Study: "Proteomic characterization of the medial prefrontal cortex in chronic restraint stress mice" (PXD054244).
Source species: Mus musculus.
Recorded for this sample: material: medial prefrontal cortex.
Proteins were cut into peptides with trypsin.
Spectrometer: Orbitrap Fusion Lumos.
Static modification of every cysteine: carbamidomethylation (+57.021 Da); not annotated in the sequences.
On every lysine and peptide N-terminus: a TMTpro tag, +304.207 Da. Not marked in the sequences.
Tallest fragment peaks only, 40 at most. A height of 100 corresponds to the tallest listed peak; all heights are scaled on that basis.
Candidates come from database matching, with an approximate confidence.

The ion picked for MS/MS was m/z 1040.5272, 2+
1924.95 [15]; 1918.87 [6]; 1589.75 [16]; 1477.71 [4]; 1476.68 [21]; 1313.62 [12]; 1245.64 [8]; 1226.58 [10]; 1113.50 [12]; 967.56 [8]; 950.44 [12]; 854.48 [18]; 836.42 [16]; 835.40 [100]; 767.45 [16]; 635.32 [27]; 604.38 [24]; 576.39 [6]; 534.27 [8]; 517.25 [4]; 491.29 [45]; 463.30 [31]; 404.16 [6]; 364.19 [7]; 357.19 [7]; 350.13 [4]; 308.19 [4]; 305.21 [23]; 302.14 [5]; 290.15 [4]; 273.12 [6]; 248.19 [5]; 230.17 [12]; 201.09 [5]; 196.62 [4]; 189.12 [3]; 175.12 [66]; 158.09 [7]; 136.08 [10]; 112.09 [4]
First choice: WLYSLYDAETLMDR, confident
Mods: only the fixed ones
Calculated monoisotopic mass: 2079.0308 Da
Precursor error: +4.4 ppm
Intensity explained: 87%
Bond coverage: 11 of 13
Protein match: Protein cereblon (Crbn, Q8C7D2)
Position in protein: 246-259
Precursor neutral mass: 2079.040 Da
Residues the ladder does not order: A8-E9, L11-M12
Marked peaks:
112.09	R-NH3 immonium
136.08	Y immonium
158.09	y1-NH3
175.12	y1
201.09	int AE
273.12	y2-NH3
290.15	y2
302.14	int AET
305.21	whole tag
364.19	int LYS
404.16	y3-NH3
463.30	a1
491.29	b1
517.25	y4-NH3
534.27	y4
576.39	a2
604.38	b2
635.32	y5
767.45	b3
835.40	y7
854.48	b4
950.44	y8
967.56	b5
1113.50	y9
1226.58	y10
1245.64	b7
1313.62	y11
1476.68	y12
1589.75	y13